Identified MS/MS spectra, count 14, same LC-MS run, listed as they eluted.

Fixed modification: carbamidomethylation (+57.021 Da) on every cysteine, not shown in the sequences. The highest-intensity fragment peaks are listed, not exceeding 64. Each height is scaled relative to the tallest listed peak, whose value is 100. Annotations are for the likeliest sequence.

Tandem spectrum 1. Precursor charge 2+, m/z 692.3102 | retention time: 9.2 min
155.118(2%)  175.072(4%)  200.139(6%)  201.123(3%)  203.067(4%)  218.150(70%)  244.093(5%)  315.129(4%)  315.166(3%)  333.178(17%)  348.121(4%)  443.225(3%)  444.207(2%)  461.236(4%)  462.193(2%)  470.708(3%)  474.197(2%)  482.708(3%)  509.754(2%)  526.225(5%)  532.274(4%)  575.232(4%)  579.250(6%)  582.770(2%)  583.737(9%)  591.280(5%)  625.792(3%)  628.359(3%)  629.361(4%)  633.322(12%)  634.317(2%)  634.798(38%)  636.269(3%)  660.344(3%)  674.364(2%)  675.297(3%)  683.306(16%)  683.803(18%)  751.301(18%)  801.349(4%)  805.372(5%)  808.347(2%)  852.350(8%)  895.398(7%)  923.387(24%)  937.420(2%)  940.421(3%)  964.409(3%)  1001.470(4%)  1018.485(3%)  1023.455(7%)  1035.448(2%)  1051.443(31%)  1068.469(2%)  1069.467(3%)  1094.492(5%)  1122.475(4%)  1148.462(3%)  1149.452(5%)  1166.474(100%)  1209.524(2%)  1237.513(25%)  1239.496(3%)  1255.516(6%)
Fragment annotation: a2 = 175.07, y2-18 = 200.14, y2-17 = 201.12, b2 = 203.07, y2 = 218.15, internal QD = 244.09, internal AQD = 315.13, y3-18 = 315.17, y3 = 333.18, b3-18 = 348.12, y4-18 = 443.23, y4-17 = 444.21, y4 = 461.24, b9^2 = 462.19, y10^2 = 509.75, b10^2 = 526.23, y5 = 532.27, b11-17^2 = 575.23, b5 = 579.25, y11-17^2 = 582.77, b11^2 = 583.74, y11^2 = 591.28, y12-18^2 = 625.79, y6 = 633.32, y12^2 = 634.80, b6 = 636.27, precursor-18^2 = 683.31, precursor-17^2 = 683.80, b7 = 751.30, y8 = 805.37, b8 = 852.35, a9 = 895.40, b9 = 923.39, y10-17 = 1001.47, y10 = 1018.49, a10 = 1023.46, b10 = 1051.44, b11-18 = 1148.46, b11-17 = 1149.45, b11 = 1166.47, b12 = 1237.51
Best candidate: DSYGRGDTAQDAK
Conf.: firm, 99%
Theoretical neutral mass: 1382.6062 Da; Error: -0.3 ppm

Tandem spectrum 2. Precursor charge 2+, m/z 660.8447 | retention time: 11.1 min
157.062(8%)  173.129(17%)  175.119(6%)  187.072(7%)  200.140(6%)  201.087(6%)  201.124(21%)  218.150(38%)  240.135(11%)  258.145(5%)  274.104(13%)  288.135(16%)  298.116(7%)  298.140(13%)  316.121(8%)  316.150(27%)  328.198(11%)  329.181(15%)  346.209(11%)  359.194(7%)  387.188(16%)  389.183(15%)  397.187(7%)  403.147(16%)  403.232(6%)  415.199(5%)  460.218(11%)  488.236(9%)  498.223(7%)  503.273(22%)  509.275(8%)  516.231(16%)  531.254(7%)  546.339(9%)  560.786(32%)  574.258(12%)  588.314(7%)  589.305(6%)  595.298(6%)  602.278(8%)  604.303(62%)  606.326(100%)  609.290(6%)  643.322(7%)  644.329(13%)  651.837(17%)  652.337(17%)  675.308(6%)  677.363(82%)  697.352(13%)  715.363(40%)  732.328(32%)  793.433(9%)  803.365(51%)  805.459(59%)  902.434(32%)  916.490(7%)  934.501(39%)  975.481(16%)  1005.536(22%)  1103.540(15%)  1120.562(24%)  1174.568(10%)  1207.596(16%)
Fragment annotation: a2 = 173.13, internal DA = 187.07, y2-18 = 200.14, internal AE = 201.09, b2 = 201.12, y2 = 218.15, internal EK-18 = 240.14, internal EK = 258.15, internal SDA = 274.10, b3-18 = 298.14, b3 = 316.15, y3-18 = 328.20, y3-17 = 329.18, y3 = 346.21, a4 = 359.19, b4 = 387.19, internal PYQ = 389.18, internal SDAE = 403.15, y7^2 = 403.23, internal APYQ = 460.22, a5 = 488.24, b5-18 = 498.22, y9^2 = 503.27, y4 = 509.28, b5 = 516.23, y10^2 = 560.79, y11-18^2 = 595.30, y11^2 = 604.30, y5 = 606.33, b6 = 644.33, precursor-18^2 = 651.84, precursor-17^2 = 652.34, y6 = 677.36, b7-18 = 697.35, b7 = 715.36, y7 = 805.46, y8-18 = 916.49, y8 = 934.50, b9 = 975.48, y9 = 1005.54, b10 = 1103.54, y10 = 1120.56, b11 = 1174.57, y11 = 1207.60
Best candidate: LSDAEKAPYQAK
Conf.: firm, 99%
Theoretical neutral mass: 1319.6721 Da; Error: +2.1 ppm

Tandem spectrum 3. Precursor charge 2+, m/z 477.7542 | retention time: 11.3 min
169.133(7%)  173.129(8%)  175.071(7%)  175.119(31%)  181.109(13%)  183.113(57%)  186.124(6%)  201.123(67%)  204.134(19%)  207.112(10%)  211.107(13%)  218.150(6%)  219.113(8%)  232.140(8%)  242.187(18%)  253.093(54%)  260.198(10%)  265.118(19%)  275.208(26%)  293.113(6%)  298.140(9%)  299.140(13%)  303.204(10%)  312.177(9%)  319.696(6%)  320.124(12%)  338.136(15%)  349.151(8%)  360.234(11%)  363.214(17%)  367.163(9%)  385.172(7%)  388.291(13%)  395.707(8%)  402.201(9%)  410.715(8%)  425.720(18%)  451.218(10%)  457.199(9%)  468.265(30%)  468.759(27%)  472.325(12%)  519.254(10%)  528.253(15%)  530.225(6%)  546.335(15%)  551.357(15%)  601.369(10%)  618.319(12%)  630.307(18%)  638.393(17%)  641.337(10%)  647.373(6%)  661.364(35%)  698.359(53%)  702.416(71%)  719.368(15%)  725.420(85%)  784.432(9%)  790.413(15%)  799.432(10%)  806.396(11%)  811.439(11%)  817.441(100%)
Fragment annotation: y1 = 175.12, b2 = 253.09, y4 = 472.33, y5 = 601.37, y6 = 702.42, y7-18 = 799.43, y7 = 817.44
Best candidate: HDTELIAR
Conf.: firm, 99%
Theoretical neutral mass: 953.4930 Da; Error: +0.8 ppm

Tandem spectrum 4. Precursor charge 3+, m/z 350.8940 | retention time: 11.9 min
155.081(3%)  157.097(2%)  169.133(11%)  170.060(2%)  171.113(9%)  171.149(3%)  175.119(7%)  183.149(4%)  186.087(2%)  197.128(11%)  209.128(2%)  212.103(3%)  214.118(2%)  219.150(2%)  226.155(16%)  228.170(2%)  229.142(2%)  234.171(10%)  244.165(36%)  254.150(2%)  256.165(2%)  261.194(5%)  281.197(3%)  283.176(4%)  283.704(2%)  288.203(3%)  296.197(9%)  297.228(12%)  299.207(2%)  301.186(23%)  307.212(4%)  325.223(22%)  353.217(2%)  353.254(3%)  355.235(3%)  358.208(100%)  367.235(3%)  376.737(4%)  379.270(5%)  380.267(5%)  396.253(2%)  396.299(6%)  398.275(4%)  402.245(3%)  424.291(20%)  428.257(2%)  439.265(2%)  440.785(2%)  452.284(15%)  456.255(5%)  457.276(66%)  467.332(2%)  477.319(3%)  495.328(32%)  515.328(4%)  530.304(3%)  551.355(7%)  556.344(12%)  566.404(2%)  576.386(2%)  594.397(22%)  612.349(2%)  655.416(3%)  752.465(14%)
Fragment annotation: internal GP = 155.08, internal VG = 157.10, internal PV-28 = 169.13, b2 = 171.11, internal PV = 197.13, internal GGP = 212.10, internal VGG = 214.12, y2-18 = 226.16, internal VK = 228.17, y5^2 = 229.14, y2 = 244.17, internal VVG = 256.17, b3-18 = 281.20, y3-18 = 283.18, internal PVV = 296.20, b3 = 299.21, y3 = 301.19, internal VKP = 325.22, internal VVVG = 355.24, y4 = 358.21, b8-17^2 = 367.24, y8^2 = 376.74, internal VKPV = 424.29, y9^2 = 440.79, internal PVVVG = 452.28, y5 = 457.28, a5 = 467.33, b5-18 = 477.32, b5 = 495.33, y6 = 556.34, a6 = 566.40, b6-18 = 576.39, b6 = 594.40, y7 = 655.42, y8 = 752.47
Best candidate: AVKPVVVGGPK
Conf.: firm, 99%
Theoretical neutral mass: 1049.6597 Da; Error: +0.4 ppm

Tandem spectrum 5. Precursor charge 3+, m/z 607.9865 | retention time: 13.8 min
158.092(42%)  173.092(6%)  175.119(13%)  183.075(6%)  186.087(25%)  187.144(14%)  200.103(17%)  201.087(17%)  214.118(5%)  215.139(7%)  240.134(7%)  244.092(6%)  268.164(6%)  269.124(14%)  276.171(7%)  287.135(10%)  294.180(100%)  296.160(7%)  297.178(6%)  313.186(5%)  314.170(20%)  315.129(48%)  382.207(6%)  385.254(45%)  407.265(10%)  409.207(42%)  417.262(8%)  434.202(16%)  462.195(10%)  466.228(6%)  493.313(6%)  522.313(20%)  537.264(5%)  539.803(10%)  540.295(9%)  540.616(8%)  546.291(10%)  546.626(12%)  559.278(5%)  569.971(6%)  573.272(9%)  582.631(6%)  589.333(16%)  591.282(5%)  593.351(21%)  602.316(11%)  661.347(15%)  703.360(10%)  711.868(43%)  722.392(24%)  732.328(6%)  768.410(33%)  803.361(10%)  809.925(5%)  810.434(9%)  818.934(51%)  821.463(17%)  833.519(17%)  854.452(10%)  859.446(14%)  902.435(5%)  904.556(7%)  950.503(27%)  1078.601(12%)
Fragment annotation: a2 = 158.09, internal AT = 173.09, y1 = 175.12, internal EA-18 = 183.08, b2 = 186.09, internal TL-28 = 187.14, internal EA = 201.09, internal TL = 215.14, internal NE = 244.09, b3-18 = 269.12, b3 = 287.14, y5^2 = 297.18, b4-18 = 382.21, y3 = 385.25, y4 = 522.31, y9^2 = 539.80, y14^3 = 546.29, y14^3 isotope = 546.63, y15^3 = 569.97, y5 = 593.35, y11^2 = 661.35, y12-17^2 = 703.36, y12^2 = 711.87, y6 = 722.39, y13^2 = 768.41, y14-18^2 = 809.93, y14^2 = 818.93, y7 = 821.46, y15^2 = 854.45, y8 = 950.50, y9 = 1078.60
Best candidate: NATLTNEKEVEAHPIR
Conf.: firm, 99%
Theoretical neutral mass: 1820.9381 Da; Error: -0.2 ppm

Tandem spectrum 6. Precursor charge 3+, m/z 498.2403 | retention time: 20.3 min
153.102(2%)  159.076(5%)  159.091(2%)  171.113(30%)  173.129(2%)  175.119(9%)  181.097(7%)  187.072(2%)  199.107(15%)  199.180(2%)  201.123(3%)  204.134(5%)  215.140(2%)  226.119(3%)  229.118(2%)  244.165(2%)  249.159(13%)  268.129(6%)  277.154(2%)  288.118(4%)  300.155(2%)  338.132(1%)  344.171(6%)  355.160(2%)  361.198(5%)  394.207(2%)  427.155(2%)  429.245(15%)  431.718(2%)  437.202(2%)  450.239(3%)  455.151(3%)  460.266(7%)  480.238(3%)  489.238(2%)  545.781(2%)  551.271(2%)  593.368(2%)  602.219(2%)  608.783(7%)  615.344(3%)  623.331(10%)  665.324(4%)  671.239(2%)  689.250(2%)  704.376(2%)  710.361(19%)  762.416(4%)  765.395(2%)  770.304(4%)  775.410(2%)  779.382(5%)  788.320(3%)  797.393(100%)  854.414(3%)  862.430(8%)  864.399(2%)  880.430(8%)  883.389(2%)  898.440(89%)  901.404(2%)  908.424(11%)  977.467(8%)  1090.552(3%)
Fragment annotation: y2 = 204.13, a2 = 249.16, b2 = 277.15, y4 = 429.25, y8^2 = 450.24, y10^2 = 551.27, y11^2 = 608.78, y6 = 615.34, y12^2 = 665.32, y7 = 762.42
Best candidate: YLDSDHFSVPQGK
Conf.: good, 90%
Theoretical neutral mass: 1491.6994 Da; Error: -0.2 ppm

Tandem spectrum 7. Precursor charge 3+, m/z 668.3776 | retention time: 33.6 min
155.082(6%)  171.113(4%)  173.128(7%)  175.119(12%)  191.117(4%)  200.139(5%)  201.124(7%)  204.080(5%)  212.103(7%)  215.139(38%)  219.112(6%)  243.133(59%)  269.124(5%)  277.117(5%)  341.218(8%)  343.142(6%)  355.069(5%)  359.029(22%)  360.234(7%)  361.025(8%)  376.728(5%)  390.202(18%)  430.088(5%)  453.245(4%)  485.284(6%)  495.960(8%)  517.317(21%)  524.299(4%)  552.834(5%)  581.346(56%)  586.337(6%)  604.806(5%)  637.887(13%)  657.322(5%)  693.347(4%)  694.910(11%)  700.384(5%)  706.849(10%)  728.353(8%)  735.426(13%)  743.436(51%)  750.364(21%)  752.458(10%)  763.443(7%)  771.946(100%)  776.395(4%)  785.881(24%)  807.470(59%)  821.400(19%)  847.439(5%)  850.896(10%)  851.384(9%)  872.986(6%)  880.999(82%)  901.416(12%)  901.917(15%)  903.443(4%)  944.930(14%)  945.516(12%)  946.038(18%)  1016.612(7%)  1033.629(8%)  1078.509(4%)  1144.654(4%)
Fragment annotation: internal GP = 155.08, internal IG = 171.11, y1 = 175.12, internal FA-28 = 191.12, internal PN = 212.10, a2 = 215.14, internal FA = 219.11, b2 = 243.13, internal GPN = 269.12, internal EF = 277.12, y6^2 = 376.73, b3 = 390.20, internal PNIGA = 453.25, y9^2 = 517.32, y10^2 = 552.83, y11^2 = 581.35, y12^2 = 637.89, y13^2 = 694.91, y6-17 = 735.43, y14^2 = 743.44, y6 = 752.46, y15^2 = 771.95, y16^2 = 807.47, y17^2 = 881.00, y18^2 = 945.52, y9 = 1033.63, y11-17 = 1144.65
Best candidate: IEFAGPNIGAPALPPIRNR
Conf.: firm, 99%
Theoretical neutral mass: 2002.1112 Da; Error: -0.1 ppm

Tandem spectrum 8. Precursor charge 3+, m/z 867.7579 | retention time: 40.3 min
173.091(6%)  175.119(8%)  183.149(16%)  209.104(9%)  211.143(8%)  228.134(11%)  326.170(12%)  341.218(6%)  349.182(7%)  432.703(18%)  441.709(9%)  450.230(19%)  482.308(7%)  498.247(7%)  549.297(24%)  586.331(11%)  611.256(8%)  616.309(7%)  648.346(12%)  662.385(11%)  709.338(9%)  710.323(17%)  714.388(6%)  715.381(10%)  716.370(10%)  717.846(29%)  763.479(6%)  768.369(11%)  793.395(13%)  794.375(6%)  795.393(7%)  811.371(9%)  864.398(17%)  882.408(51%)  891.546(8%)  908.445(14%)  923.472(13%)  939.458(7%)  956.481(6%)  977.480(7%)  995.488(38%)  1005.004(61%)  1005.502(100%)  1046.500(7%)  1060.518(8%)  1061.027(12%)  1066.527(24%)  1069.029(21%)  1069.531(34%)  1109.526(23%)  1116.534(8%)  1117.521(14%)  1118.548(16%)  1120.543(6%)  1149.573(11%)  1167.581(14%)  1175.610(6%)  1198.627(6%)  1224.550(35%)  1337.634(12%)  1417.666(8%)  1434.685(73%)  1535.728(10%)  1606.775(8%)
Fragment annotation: internal TA = 173.09, y1 = 175.12, internal PI-28 = 183.15, b2 = 209.10, internal PI = 211.14, internal PID = 326.17, y3 = 349.18, b8-18^2 = 432.70, b8^2 = 441.71, y4 = 450.23, b9^2 = 498.25, y5 = 549.30, b5 = 611.26, y6 = 662.39, y13-17^2 = 709.34, b6 = 710.32, y13^2 = 717.85, y14^2 = 768.37, b7 = 811.37, b8-18 = 864.40, b8 = 882.41, y8 = 908.45, b9-18 = 977.48, b9 = 995.49, b10 = 1066.53, y10 = 1109.53, b11-18 = 1149.57, b11 = 1167.58, y11 = 1224.55, y12 = 1337.63, y13-17 = 1417.67, y13 = 1434.69, y14 = 1535.73, b15 = 1606.78
Best candidate: AHTDWVTAIATPIDNSDMIVTSSR
Conf.: firm, 99%
Theoretical neutral mass: 2600.2541 Da; Error: -0.8 ppm

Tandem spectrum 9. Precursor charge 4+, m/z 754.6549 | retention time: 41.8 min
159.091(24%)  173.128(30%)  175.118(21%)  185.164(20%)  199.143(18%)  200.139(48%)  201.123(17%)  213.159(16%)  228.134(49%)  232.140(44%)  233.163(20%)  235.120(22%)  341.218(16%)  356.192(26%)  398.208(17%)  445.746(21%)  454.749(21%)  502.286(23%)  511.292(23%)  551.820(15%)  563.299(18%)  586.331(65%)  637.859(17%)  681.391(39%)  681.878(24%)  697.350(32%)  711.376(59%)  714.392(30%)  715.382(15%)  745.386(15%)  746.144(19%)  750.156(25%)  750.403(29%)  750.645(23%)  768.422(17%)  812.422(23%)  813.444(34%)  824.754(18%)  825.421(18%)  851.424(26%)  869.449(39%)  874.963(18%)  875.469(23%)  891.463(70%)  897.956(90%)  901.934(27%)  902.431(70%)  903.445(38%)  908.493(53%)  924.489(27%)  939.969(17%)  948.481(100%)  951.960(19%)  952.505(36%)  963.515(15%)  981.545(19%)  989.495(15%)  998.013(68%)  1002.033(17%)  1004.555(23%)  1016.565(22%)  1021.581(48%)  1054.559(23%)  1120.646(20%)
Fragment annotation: internal VT-28 = 173.13, y1 = 175.12, internal IV-28 = 185.16, internal VT = 201.12, internal IV = 213.16, y2 = 232.14, b7^2 = 398.21, b8-18^2 = 445.75, b8^2 = 454.75, b9-18^2 = 502.29, b9^2 = 511.29, b10-18^2 = 551.82, y11^2 = 637.86, b14-18^2 = 745.39, precursor-18^4 = 750.16, precursor-17^4 = 750.40, y14^2 = 812.42, y15^2 = 869.45, b8-17 = 891.46, y16^2 = 897.96, b8 = 908.49, y17-17^2 = 939.97, y17^2 = 948.48, y18-17^2 = 989.50, y18^2 = 998.01, b9-17 = 1004.56, b9 = 1021.58, y19^2 = 1054.56, b10 = 1120.65
Best candidate: QENARVPIIVTGNDFSTLYAPLIRDGR
Conf.: good, 90%
Theoretical neutral mass: 3014.5938 Da; Error: -1.1 ppm

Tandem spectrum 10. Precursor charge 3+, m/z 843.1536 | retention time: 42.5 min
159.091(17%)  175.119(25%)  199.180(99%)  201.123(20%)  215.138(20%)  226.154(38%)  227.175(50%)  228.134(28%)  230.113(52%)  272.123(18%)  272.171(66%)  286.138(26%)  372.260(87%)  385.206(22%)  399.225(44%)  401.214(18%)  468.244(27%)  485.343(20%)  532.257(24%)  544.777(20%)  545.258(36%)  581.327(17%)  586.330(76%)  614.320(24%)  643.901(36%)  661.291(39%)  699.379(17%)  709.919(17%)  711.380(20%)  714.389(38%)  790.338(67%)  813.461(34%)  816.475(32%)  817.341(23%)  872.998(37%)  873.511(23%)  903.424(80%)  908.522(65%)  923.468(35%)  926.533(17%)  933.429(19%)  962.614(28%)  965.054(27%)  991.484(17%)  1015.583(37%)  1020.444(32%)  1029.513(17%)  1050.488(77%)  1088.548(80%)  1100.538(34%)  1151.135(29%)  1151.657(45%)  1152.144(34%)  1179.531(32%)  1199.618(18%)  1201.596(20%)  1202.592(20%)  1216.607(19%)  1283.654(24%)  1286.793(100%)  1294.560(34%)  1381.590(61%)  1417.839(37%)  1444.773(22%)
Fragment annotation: a2 = 199.18, b2 = 227.18, internal GDV = 272.12, internal LGD = 286.14, y3 = 372.26, internal LGDV = 385.21, b4 = 399.23, y4 = 485.34, b6-18 = 581.33, y11^2 = 643.90, y16^2 = 873.00, y17^2 = 908.52, y8 = 962.61, y18^2 = 965.05, y19^2 = 1015.58, y22^2 = 1151.14, y11 = 1286.79, y12 = 1417.84
Best candidate: LLGDVTIANGGVMPNIHNLLLPKK
Conf.: good, 90%
Theoretical neutral mass: 2526.4356 Da; Error: +1.3 ppm

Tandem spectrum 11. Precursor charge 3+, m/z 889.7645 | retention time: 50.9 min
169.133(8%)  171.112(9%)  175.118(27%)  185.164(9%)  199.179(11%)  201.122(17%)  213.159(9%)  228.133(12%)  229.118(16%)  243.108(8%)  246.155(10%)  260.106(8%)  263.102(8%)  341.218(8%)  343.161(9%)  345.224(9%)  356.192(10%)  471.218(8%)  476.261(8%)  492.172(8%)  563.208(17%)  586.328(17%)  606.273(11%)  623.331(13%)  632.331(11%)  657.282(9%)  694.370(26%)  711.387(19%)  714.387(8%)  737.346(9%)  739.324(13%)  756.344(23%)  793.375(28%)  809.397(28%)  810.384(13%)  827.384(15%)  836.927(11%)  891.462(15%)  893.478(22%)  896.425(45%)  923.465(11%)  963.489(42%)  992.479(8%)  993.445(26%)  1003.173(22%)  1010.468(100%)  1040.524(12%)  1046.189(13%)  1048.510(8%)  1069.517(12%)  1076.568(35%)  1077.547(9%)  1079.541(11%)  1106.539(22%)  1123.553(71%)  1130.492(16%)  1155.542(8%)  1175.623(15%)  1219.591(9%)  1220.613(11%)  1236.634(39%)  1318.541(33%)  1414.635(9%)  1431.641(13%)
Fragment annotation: internal VA = 171.11, y1 = 175.12, a2 = 201.12, internal LN = 228.13, b2 = 229.12, internal NQ = 243.11, y2 = 246.16, internal FD = 263.10, internal LLN = 341.22, b3 = 343.16, y3 = 345.22, b4 = 471.22, y4 = 476.26, internal NFDD = 492.17, y5 = 623.33, b6 = 657.28, y6 = 694.37, b7-17 = 739.32, b7 = 756.34, y7 = 809.40, b8 = 827.38, y8 = 896.43, y9-17 = 993.45, y9 = 1010.47, y10-17 = 1106.54, y10 = 1123.55, y11 = 1236.63, b12 = 1318.54, b13 = 1431.64
Best candidate: VENQEGVANFDDILLNSDAFMVAR
Conf.: firm, 99%
Theoretical neutral mass: 2666.2646 Da; Error: +2.6 ppm

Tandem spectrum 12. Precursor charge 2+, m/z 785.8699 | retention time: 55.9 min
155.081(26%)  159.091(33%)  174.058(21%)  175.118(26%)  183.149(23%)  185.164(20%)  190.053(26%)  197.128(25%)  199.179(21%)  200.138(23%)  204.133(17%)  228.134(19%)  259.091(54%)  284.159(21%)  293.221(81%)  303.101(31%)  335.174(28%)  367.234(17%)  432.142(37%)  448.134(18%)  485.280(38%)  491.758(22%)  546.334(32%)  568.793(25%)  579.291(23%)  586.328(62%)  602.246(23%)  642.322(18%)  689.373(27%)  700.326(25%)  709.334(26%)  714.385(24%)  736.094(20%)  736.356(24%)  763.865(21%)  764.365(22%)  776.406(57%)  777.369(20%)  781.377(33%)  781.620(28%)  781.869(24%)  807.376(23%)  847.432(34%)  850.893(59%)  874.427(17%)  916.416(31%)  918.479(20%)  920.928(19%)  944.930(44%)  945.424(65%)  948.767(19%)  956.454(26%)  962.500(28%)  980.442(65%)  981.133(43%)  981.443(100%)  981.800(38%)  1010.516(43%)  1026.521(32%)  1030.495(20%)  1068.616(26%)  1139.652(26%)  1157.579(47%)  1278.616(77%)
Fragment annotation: b1 = 174.06, y2 = 204.13, b2 = 303.10, y3 = 335.17, b3 = 432.14, b5 = 602.25, y7 = 709.33
Best candidate: [+42.0106]-MEEIGFLGM[+15.9949]GIMGK
Conf.: good, 85%
Not ruled out: [+42.0106]-MEEIGFLGMGIM[+15.9949]GK (speculative, 5%)
These differ only in where the modification sits.
Theoretical neutral mass: 1569.7241 Da; Error: +0.7 ppm

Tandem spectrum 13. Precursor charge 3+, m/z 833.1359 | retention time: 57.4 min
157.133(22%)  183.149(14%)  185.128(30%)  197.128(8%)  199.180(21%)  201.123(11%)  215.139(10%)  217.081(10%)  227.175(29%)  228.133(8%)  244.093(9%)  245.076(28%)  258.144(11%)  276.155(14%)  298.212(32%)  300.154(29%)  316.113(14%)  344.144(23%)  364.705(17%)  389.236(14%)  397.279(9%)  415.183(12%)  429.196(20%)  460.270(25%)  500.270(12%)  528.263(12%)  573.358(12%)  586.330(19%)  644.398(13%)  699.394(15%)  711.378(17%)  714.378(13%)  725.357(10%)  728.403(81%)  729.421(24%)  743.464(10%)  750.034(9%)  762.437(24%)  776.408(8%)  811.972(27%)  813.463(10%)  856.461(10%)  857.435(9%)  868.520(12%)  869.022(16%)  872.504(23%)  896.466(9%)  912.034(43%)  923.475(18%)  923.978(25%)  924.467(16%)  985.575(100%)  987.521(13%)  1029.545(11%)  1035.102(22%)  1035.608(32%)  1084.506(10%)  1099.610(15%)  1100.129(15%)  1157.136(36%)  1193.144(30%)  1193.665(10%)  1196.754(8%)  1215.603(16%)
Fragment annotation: a2 = 157.13, b2 = 185.13, internal LI-28 = 199.18, internal SI = 201.12, internal DE-28 = 217.08, internal LI = 227.18, internal DE = 245.08, y2-18 = 258.14, y2 = 276.16, internal IAL = 298.21, b3 = 300.15, internal ADE = 316.11, internal DEV = 344.14, y3 = 389.24, internal ADEV = 415.18, b4 = 429.20, y4 = 460.27, a5 = 500.27, b5 = 528.26, y5 = 573.36, y6 = 644.40, y7 = 743.46, y14^2 = 762.44, y15^2 = 811.97, b8-18 = 857.44, y16^2 = 868.52, y16^2 isotope = 869.02, y8 = 872.50, y17^2 = 912.03, y9 = 985.58, y19^2 = 1035.10, y19^2 isotope = 1035.61, y20^2 = 1099.61, y21^2 = 1157.14
Best candidate: LADEVFSIVGRDPLIEVAIALEK
Conf.: firm, 99%
Theoretical neutral mass: 2496.3839 Da; Error: +0.8 ppm

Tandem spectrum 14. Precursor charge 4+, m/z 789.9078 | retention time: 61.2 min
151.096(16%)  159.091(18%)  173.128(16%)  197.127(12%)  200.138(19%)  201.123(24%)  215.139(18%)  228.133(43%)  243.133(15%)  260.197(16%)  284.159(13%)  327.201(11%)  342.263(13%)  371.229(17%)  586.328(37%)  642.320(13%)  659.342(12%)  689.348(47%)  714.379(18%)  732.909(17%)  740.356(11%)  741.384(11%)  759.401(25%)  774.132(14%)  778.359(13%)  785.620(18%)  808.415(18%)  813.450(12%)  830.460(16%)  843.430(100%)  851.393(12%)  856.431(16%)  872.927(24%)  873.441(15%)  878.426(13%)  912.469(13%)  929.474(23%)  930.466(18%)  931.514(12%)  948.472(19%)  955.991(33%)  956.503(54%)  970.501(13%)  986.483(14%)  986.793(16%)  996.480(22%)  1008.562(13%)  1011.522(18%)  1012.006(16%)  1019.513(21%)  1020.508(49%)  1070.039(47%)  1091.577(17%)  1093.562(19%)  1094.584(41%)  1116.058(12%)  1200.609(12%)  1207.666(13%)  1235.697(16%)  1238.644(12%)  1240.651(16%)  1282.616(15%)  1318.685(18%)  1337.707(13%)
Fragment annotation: immonium W = 159.09, y6-17 = 642.32, y6 = 659.34, b6-18 = 741.38, b6 = 759.40, y14^2 = 808.42, y8 = 843.43, b7 = 856.43, y15^2 = 872.93, y16^2 = 929.47, y9 = 956.50, b9-18 = 996.48, y10 = 1093.56, y11 = 1240.65
Best candidate: VMQTWLPASTALLEMMIFHLPSPSTAQR
Conf.: good, 90%
Theoretical neutral mass: 3155.5970 Da; Error: +1.6 ppm

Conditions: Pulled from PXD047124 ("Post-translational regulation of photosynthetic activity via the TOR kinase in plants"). Origin (species): Nicotiana benthamiana. Experimental condition: material: leaf; treatment: vehicle (DMSO). Protein digestion was performed with trypsin. These are HCD spectra acquired on Q Exactive.